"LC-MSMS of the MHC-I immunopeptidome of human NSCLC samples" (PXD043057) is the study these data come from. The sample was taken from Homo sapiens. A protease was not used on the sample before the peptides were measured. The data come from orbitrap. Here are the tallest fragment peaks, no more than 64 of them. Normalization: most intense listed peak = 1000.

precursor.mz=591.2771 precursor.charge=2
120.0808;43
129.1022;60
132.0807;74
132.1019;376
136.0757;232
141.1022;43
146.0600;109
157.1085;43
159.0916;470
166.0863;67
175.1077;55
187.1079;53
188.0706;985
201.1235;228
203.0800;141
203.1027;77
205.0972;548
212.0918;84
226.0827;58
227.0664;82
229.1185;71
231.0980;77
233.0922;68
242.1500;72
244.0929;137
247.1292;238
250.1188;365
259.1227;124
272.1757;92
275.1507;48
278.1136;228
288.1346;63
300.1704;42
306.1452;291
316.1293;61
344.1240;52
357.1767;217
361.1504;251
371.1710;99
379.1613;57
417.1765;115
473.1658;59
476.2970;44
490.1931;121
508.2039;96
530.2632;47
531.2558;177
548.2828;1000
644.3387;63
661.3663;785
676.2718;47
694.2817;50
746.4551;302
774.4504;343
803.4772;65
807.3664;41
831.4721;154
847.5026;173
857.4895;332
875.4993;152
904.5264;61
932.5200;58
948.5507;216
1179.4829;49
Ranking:
- NYTEWLQDL, probability 0.99
Error: -0.3 ppm
Share of listed intensity explained: 27%
Bond coverage: 7 of 8
Source protein: Ribosome-binding protein 1 (RRBP1, Q9P2E9)
Position in protein: 1081-1089
Protein's organism: Homo sapiens
Measured neutral mass: 1180.540 Da
Residues whose order the peaks leave open: N1-Y2
Assignments:
132.1019 y1
136.0757 immonium Y
159.0916 immonium W
229.1185 y2-H2O
247.1292 y2
250.1188 a2
278.1136 b2
357.1767 y3-H2O
361.1504 b3-H2O
379.1613 b3
417.1765 int(TEW)
490.1931 b4-H2O
508.2039 b4
530.2632 int(TEWL)
676.2718 b5-H2O
694.2817 b5
807.3664 b6
Looks chimeric with: RYLDLLTTW/2 at m/z 590.82, with y1 205.0972, y2 306.1452, b4 548.2828, b5 661.3663, b6 774.4504, b7 875.4993